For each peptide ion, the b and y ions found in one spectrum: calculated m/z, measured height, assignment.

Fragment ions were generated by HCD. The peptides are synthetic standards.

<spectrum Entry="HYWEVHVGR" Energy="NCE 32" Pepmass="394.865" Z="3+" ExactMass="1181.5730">
<mz>175.119 232.140 234.638 284.172 301.130 308.629 331.209 348.693 426.693 441.733 468.268 487.209 523.264 567.336 616.251 696.379 715.320 852.379 882.458</mz>
<intensity>2798 4394 6298 1085 5932 39 9999 182 266 716 6122 1643 230 2834 2805 3591 974 47 737</intensity>
<assignment>"y(1)" "y(2)" "y(4)++" "y(5)++" "b(2)" "b(4)++" "y(3)" "y(6)++" "b(6)++" "y(7)++" "y(4)" "b(3)" "y(8)++" "y(5)" "b(4)" "y(6)" "b(5)" "b(6)" "y(7)"</assignment>
</spectrum>

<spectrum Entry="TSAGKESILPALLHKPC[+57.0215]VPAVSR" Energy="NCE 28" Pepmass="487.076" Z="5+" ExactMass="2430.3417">
<mz>175.119 189.087 262.151 265.158 287.645 314.692 331.161 361.219 384.210 387.703 421.905 432.257 443.234 444.245 445.241 459.599 483.278 492.772 507.282 515.629 516.303 528.290 529.309 548.654 553.324 574.283 575.811 591.019 601.998 620.029 628.378 632.353 661.315 663.043 688.895 724.414 724.749 772.940 773.951 774.399 829.482 885.461 887.483 1013.556 1055.573 1150.615</mz>
<intensity>283 2311 498 5761 82 77 183 1388 300 201 352 2097 713 396 253 427 276 323 723 8983 3742 292 9999 123 1379 144 2719 90 133 198 548 1804 581 129 1443 1164 100 4621 1964 1739 153 1894 825 279 143 94</intensity>
<assignment>"y(1)" "b(2)" "y(2)" "y(5)++" "b(6)++" "y(6)++" "b(7)++" "y(3)" "y(10)+++" "b(8)++" "y(11)+++" "y(4)" "y(8)++" "b(9)++" "b(5)" "y(12)+++" "y(13)+++" "b(10)++" "y(9)++" "y(14)+++" "b(15)+++" "b(11)++" "y(5)" "b(16)+++" "y(15)+++" "b(6)" "y(10)++" "y(16)+++" "b(17)+++" "y(17)+++" "y(6)" "y(11)++" "b(7)" "y(18)+++" "y(12)++" "y(13)++" "y(20)+++" "y(14)++" "b(15)++" "b(8)" "y(15)++" "y(8)" "b(9)" "y(9)" "b(11)" "y(10)"</assignment>
</spectrum>

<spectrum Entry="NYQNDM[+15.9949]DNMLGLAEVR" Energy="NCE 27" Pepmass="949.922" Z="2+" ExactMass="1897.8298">
<mz>175.119 274.187 278.114 403.230 406.172 474.267 644.373 757.457 811.369 888.497 1002.540 1117.567 1264.602 1379.629 1493.672</mz>
<intensity>1910 2558 795 3396 2485 6108 9999 4108 2137 2333 3083 2583 787 2176 4831</intensity>
<assignment>"y(1)" "y(2)" "b(2)" "y(3)" "b(3)" "y(4)" "y(6)" "y(7)" "y(14)++" "y(8)" "y(9)" "y(10)" "y(11)" "y(12)" "y(13)"</assignment>
</spectrum>

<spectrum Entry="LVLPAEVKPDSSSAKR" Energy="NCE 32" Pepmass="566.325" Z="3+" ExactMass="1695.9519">
<mz>175.119 213.160 231.145 303.214 318.177 326.244 374.251 424.217 461.283 488.265 537.799 548.315 575.329 602.320 635.347 637.839 686.365 742.907 750.374 792.441 847.427 975.522 1074.590 1203.633 1274.670 1371.723</mz>
<intensity>894 6479 47 73 173 578 93 612 141 742 547 161 44 1048 1037 2448 9999 3869 335 299 5952 1193 525 161 152 62</intensity>
<assignment>"y(1)" "b(2)" "y(4)++" "y(2)" "y(6)++" "b(3)" "y(3)" "y(8)++" "y(4)" "y(9)++" "y(10)++" "y(5)" "b(11)++" "y(11)++" "y(6)" "y(12)++" "y(13)++" "y(14)++" "y(7)" "y(15)++" "y(8)" "y(9)" "y(10)" "y(11)" "y(12)" "y(13)"</assignment>
</spectrum>

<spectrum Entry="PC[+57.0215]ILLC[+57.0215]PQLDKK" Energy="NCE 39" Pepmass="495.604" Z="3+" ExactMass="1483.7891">
<mz>147.113 258.091 275.208 364.719 371.175 390.235 444.734 484.259 503.319 597.343 614.360 631.377 728.430 888.461</mz>
<intensity>3562 6284 2944 981 9999 1282 303 8393 1876 1305 1081 832 4323 631</intensity>
<assignment>"y(1)" "b(2)" "y(2)" "y(6)++" "b(3)" "y(3)" "y(7)++" "b(4)" "y(4)" "b(5)" "y(10)++" "y(5)" "y(6)" "y(7)"</assignment>
</spectrum>

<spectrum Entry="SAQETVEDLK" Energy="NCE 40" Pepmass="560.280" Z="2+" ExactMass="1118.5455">
<mz>147.113 159.076 260.197 287.135 375.224 504.266 603.335 704.383 833.425</mz>
<intensity>9999 6235 6728 945 3650 4160 1904 4067 2394</intensity>
<assignment>"y(1)" "b(2)" "y(2)" "b(3)" "y(3)" "y(4)" "y(5)" "y(6)" "y(7)"</assignment>
</spectrum>

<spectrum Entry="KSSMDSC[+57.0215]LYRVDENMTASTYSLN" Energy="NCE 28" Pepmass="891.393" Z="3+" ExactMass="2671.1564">
<mz>133.061 246.145 721.824 786.345 843.367 908.887 909.380 959.411 994.929 1038.445 1088.969 1170.501 1214.017</mz>
<intensity>9999 4074 1144 2390 2893 5502 3620 4194 7031 2722 3191 1848 1466</intensity>
<assignment>"y(1)" "y(2)" "b(12)++" "b(13)++" "b(14)++" "b(15)++" "b(8)" "b(16)++" "b(17)++" "b(18)++" "b(19)++" "b(20)++" "b(21)++"</assignment>
</spectrum>

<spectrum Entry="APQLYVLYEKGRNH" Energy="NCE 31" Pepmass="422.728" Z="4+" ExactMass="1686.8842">
<mz>156.077 169.097 242.125 270.120 297.156 301.819 306.172 339.514 370.694 410.240 426.221 452.225 483.242 508.767 539.623 558.301 573.303 603.332 611.337 639.833 672.372 696.375 740.380 760.404 903.443 1016.527 1115.596</mz>
<intensity>3681 526 60 214 1526 405 2066 545 1992 3393 197 9999 3059 8095 401 2170 2839 527 3161 655 917 442 2541 221 1000 196 74</intensity>
<assignment>"y(1)" "b(2)" "y(4)++" "y(2)" "b(3)" "y(7)+++" "y(5)++" "y(8)+++" "y(6)++" "b(4)" "y(3)" "y(7)++" "y(4)" "y(8)++" "y(13)+++" "y(9)++" "b(5)" "b(10)++" "y(5)" "y(10)++" "b(6)" "y(11)++" "y(6)" "y(12)++" "y(7)" "y(8)" "y(9)"</assignment>
</spectrum>